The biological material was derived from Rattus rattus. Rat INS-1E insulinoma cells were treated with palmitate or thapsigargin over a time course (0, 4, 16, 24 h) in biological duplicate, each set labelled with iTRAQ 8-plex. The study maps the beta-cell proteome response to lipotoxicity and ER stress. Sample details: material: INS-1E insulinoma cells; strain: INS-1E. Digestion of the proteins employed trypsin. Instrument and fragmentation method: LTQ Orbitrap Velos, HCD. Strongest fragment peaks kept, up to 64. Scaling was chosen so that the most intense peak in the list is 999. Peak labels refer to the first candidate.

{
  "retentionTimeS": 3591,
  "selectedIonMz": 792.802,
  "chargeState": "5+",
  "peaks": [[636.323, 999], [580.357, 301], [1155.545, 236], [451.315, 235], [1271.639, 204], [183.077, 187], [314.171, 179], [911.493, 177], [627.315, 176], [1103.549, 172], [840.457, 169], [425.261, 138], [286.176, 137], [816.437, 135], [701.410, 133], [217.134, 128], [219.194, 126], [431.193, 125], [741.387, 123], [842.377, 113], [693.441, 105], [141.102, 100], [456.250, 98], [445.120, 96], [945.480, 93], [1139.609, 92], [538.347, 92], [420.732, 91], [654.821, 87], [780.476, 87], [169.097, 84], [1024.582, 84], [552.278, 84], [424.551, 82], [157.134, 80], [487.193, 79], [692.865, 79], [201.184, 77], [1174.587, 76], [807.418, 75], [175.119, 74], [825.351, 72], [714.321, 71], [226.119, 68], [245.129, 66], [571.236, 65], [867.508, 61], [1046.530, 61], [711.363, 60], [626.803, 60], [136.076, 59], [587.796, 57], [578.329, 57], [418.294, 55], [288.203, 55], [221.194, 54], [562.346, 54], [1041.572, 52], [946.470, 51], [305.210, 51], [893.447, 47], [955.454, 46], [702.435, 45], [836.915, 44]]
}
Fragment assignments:
* 136.08 = Imm-Y
* 141.10 = int. PA-CO
* 169.10 = int. PA
* 175.12 = y1
* 183.08 = b2-H2O
* 217.13 = int. PF-CO
* 226.12 = int. PAG
* 245.13 = int. PF
* 286.18 = a3
* 288.20 = y2
* 305.21 = intact tag
* 314.17 = b3
* 424.55 = y11+++
* 425.26 = y3
* 431.19 = int. DPFA
* 487.19 = int. HSFD
* 538.35 = y4
* 552.28 = y9++
* 571.24 = int. PAGTED
* 587.80 = y10++
* 626.80 = b11++
* 627.32 = y11-H2O++
* 636.32 = y11++
* 692.87 = y12++
* 701.41 = y5
* 816.44 = y6
* 893.45 = b8
* 945.48 = y7
* 946.47 = y7 iso1
* 1046.53 = y8
* 1103.55 = y9
* 1155.55 = b10
* 1174.59 = y10
* 1271.64 = y11
Peptide call: (+42.01)-SAIQNLHSFDPFADASK(+304.21)GDDLLPAGTEDYIHIR, firm, 99%
PTMs: acetylation on the N-terminus and an iTRAQ 8-plex tag on K17
Molecular formula: C169[13C]7H267N46[15N]O57
Calculated monoisotopic mass: 3958.9644 Da
Share of listed intensity explained: 61%
Bond coverage: 16 of 32
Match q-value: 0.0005
Source protein: RCG33041, isoform CRA_a (Eif1, A6HJ23)
Measured neutral mass: 3958.974 Da